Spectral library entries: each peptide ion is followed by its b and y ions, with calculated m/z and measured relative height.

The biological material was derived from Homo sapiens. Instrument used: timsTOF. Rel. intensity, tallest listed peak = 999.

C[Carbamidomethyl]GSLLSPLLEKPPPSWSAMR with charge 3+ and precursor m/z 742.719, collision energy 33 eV
305.091,592 <b3>
418.175,601 <b4>
578.800,583 <y10++>
650.308,398 <y5>
699.864,851 <y12++>
828.428,777 <b8>
848.448,472 <y15++>
904.990,721 <y16++>
931.445,231 <y8>
961.532,925 <y17++>
1005.048,999 <y18++>
1028.498,537 <y9>
1033.559,305 <y19++>
1070.555,546 <b10>
1156.593,92 <y10>
1198.650,296 <b11>

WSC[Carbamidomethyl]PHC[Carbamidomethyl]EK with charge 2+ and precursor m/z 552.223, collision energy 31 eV
274.119,404 <b2>
434.149,335 <b3>
436.186,387 <y3>
573.245,583 <y4>
668.261,393 <b5>
670.298,999 <y5>
830.328,150 <y6>
917.360,404 <y7>
957.334,404 <b7>

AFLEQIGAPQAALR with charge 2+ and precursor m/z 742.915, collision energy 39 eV
430.277,500 <y4>
461.239,536 <b4>
558.336,229 <y5>
589.298,500 <b5>
655.389,385 <y6>
702.382,512 <b6>
726.426,289 <y7>
759.404,512 <b7>
783.447,403 <y8>
830.441,295 <b8>
896.531,229 <y9>
1024.590,999 <y10>
1153.632,235 <y11>

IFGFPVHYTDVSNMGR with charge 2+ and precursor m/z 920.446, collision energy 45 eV
465.250,465 <b4>
477.224,372 <y4>
663.324,403 <y6>
778.351,341 <y7>
798.430,999 <b7>
879.399,209 <y8>
1042.462,581 <y9>
1179.521,426 <y10>
1278.590,573 <y11>

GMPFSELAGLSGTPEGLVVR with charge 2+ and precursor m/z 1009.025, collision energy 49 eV
175.119,563 <y1>
286.122,765 <b3>
373.256,691 <y3>
433.190,829 <b4>
543.361,861 <y5>
649.265,839 <b6>
672.404,648 <y6>
762.349,627 <b7>
769.457,404 <y7>
833.386,712 <b8>
870.504,446 <y8>
890.408,223 <b9>
927.526,606 <y9>
1003.492,372 <b10>
1014.558,468 <y10>
1090.524,510 <b11>
1127.642,574 <y11>
1184.663,999 <y12>
1255.700,500 <y13>
1368.785,468 <y14>
1584.859,584 <y16>

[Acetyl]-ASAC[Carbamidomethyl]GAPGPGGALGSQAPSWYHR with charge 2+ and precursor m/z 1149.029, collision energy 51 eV
475.241,999 <y3>
489.176,708 <b5>
560.213,645 <b6>
661.320,253 <y4>
845.405,759 <y6>
996.420,392 <b12>
1301.639,531 <y11>

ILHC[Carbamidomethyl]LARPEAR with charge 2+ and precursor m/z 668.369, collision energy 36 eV
364.234,97 <b3>
472.251,999 <y4>
524.265,902 <b4>
708.386,612 <b6>
812.474,967 <y7>
1090.583,129 <b9>
1109.563,430 <y9>